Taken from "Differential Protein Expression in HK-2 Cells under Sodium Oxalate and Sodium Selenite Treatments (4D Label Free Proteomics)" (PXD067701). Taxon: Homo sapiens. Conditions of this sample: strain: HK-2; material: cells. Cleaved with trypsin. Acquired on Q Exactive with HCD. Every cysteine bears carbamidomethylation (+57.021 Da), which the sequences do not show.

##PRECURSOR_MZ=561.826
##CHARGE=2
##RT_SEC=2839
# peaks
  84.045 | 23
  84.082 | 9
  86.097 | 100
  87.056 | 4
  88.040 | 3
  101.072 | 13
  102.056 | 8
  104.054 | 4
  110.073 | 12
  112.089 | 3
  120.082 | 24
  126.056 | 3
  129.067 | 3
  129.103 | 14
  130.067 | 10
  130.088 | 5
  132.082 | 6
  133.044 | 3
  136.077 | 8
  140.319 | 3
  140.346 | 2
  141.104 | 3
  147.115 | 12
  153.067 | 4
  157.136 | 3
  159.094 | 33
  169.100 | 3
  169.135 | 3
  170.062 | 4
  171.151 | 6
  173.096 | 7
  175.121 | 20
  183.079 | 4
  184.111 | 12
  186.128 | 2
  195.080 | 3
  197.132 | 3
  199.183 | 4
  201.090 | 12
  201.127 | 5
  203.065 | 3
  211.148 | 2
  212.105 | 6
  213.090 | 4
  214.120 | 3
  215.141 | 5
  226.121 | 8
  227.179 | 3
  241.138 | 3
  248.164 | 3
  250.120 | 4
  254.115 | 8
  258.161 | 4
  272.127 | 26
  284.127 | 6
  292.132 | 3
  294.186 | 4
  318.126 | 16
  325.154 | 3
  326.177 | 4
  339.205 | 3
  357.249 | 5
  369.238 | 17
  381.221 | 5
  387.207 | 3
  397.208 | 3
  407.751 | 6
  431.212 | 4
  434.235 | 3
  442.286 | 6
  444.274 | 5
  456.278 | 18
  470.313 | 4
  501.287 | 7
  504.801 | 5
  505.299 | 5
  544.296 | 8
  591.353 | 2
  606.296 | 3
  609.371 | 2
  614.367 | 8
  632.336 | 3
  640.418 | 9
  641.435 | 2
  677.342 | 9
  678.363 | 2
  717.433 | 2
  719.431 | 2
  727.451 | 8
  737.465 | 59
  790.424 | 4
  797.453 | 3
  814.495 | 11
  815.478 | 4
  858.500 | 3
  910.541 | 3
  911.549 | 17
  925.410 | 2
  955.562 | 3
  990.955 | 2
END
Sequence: NPPPVIAWTK
Reliability: 90%
Modified residues: none | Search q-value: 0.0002 | From protein: Peroxidasin homolog (PXDN, Q92626) | Precursor neutral mass: 1121.637 Da
Peak labels: 84.082: immonium K-NH3, 86.097: immonium L/I, 87.056: a1, 129.103: y1-H2O, 130.088: y1-NH3, 147.115: y1, 159.094: immonium W, 184.111: a2, 195.080: b2-NH3, 212.105: b2, 248.164: y2, 292.132: b3-NH3, 294.186: internal PPV, 407.751: y7²⁺, 456.278: y8²⁺, 504.801: y9²⁺, 505.299: y9²⁺ iso1, 717.433: y6, 814.495: y7, 911.549: y8